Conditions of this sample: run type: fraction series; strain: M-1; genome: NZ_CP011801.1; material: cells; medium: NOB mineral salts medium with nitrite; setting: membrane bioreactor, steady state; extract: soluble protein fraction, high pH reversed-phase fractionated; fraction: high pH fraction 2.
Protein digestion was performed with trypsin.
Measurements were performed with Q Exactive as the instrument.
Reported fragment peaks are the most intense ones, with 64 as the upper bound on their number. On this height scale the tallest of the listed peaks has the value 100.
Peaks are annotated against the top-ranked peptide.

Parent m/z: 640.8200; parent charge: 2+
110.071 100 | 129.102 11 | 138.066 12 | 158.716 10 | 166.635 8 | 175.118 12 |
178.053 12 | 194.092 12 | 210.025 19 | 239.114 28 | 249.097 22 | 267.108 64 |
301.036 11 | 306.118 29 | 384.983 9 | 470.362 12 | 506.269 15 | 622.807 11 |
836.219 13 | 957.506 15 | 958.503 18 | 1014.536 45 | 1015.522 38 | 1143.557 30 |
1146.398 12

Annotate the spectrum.
110.071 imm H
175.118 y1
239.114 a2
249.097 b2-H2O
267.108 b2
306.118 b3-H2O
506.269 y4
957.506 y8
1014.536 y9
1143.557 y10

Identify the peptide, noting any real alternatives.
HEGPPKEYPAR - 0.99